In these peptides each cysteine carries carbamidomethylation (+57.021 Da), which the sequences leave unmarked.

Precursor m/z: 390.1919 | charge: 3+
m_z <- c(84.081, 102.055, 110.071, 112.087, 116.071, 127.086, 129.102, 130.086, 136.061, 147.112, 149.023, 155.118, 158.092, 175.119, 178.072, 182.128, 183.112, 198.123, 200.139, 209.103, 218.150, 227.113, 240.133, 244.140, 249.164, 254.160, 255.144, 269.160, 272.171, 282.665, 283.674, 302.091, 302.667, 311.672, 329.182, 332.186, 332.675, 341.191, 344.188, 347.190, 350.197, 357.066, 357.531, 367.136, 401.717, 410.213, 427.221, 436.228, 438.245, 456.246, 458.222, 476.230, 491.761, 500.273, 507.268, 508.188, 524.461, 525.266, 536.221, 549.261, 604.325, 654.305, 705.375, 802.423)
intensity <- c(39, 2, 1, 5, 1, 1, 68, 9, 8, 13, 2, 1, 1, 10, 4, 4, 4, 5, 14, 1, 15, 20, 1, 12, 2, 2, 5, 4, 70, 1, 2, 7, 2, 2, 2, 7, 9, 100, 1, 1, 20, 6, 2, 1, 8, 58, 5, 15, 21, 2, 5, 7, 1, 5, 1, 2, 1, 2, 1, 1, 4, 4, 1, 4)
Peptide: AKS(ph)PTKEEAK (0.99)
Mods: phosphorylation on S3; Elemental formula: C46H82N13O20P; Calculated monoisotopic mass: 1167.5537 Da; Matched intensity: 37%; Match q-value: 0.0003; Source protein: Neurofilament heavy polypeptide (NEFH, A0A5F7ZGF5); Species: Macaca mulatta; Residues the ladder does not order: none
Matched peaks: imm. K-NH3 at 84.08, imm. E at 102.06, y_1-H2O at 129.10, y_1-NH3 at 130.09, y_1 at 147.11, b_2-H2O at 182.13, b_2-NH3 at 183.11, b_2 at 200.14, y_2 at 218.15, b_3-H3PO4 at 269.16, y_5++ at 302.67, y_3-H2O at 329.18, y_6-H2O++ at 344.19, y_3 at 347.19, parent-H3PO4+++ at 357.53, b_3 at 367.14, y_7++ at 401.72, b_8-H3PO4++ at 427.22, y_8-H3PO4++ at 436.23, internal PTKE at 456.25, y_4-H2O at 458.22, y_4 at 476.23, y_9-H3PO4++ at 500.27, y_9++ at 549.26, y_5 at 604.33, y_6 at 705.38, y_7 at 802.42

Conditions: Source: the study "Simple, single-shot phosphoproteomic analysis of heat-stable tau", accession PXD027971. Organisms in this study: Macaca mulatta and Rattus norvegicus. The digestion used trypsin. Instrument = Q Exactive.